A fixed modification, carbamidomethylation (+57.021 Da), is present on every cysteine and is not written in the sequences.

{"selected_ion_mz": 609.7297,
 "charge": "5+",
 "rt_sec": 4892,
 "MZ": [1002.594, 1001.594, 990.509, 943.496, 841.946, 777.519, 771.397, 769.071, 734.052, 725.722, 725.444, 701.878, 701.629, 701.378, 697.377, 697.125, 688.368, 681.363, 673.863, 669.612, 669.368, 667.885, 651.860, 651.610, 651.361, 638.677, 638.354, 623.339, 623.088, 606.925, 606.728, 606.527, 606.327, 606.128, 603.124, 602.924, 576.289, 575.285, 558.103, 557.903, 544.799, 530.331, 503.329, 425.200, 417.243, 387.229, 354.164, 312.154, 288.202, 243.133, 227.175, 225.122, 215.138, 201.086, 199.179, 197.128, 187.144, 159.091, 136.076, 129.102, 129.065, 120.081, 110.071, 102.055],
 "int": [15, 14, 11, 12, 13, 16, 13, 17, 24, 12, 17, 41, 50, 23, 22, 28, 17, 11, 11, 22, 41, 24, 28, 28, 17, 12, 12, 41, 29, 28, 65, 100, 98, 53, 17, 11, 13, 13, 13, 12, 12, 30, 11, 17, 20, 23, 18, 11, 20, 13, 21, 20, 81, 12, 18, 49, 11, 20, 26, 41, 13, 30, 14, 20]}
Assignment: ELEALGKELEHLSHIKESVEDKLELR
Confidence: 90%
Lower-ranked matches: none
Calculated monoisotopic mass: 3043.6190 Da | Mass error: -2.3 ppm | Share of listed intensity explained: 41% | Protein match: THO complex subunit 7 (THOC7, Q6I9Y2) | Residues: 138-163
Peak assignments: 606.53 is precursor-NH3^5 isotope | 606.33 is precursor-NH3^5 | 215.14 is a2 | 606.73 is precursor-NH3^5 2nd isotope | 606.13 is precursor-H2O^5 | 530.33 is y4 | 606.93 is precursor-NH3^5 3rd isotope | 387.23 is y6++ | 225.12 is b2-H2O | 417.24 is y3 | 102.06 is a1 | 288.20 is y2 | 354.16 is b3-H2O | 425.20 is b4-H2O | 110.07 is imm(H) | 841.95 is y14++ | 243.13 is b2 | 544.80 is y9++ | 725.72 is y18+++

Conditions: The sample material stems from Homo sapiens. Sample details: extract: whole proteome; method: triplex SILAC (light/medium/heavy), basic reversed-phase fractionation, Q Exactive; silac mix: light lenalidomide 1 uM, medium lenalidomide 10 uM, heavy DMSO; fraction: 14. The proteins had been digested by trypsin. Fragmented by HCD.